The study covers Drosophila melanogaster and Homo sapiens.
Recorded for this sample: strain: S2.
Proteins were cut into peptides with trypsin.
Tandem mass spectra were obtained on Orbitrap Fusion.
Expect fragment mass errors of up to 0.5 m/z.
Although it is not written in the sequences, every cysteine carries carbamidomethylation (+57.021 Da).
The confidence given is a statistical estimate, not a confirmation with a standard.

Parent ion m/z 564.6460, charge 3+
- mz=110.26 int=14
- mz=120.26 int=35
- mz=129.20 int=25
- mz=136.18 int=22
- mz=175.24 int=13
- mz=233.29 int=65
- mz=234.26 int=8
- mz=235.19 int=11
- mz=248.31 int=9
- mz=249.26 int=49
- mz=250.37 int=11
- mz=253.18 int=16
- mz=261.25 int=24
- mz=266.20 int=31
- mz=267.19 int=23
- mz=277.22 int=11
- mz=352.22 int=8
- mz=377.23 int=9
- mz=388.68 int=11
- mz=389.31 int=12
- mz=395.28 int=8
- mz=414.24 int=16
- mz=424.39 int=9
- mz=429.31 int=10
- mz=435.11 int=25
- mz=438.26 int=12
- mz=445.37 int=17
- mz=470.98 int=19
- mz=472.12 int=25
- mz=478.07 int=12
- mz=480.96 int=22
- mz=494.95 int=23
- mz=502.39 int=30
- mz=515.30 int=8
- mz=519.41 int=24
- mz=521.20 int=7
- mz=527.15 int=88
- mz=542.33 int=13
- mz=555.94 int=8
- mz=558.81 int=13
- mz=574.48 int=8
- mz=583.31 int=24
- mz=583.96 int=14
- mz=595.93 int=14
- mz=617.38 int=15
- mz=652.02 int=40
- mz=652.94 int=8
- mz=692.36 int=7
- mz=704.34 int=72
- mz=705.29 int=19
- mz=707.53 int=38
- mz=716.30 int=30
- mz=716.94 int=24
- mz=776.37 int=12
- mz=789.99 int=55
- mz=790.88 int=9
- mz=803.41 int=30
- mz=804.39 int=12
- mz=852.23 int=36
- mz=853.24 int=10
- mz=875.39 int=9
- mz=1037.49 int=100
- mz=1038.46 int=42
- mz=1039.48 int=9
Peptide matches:
1. IFEHKPHVSN(deam)IITR (0.99)
Modified residues: deamidation on N10
Backbone bonds with an ion: 10 of 13
Precursor neutral mass: 1690.916 Da
Fragment annotation:
| m/z | ion |
|---|---|
| 502.39 | y4 |
| 617.38 | y5 +N(deam) |
| 704.34 | y6 +S |
| 803.41 | y7 +V |
| 470.98 | y8 2+ +H |
| 1037.49 | y9 +P |
| 519.41 | y9 2+ |
| 583.31 | y10 2+ +K |
| 652.02 | y11 2+ +H |
| 716.30 | y12 2+ +E |
| 478.07 | y12 3+ |
| 789.99 | y13 2+ +F |
| 261.25 | b2 +IF |
| 445.37 | b7 2+ |
| 494.95 | b8 2+ +V |
| 595.93 | b10 2+ +SN(deam) |
| 574.48 | y10-H2O 2+ |
| 707.53 | y12-H2O 2+ |
| 389.31 | y3 or y10 3+ |
| 527.15 | b4 or y13 3+ |
| 558.81 | parent-H2O 3+ |
| 705.29 | y6 isotope |
| 804.39 | y7 isotope |
| 1038.46 | y9 isotope |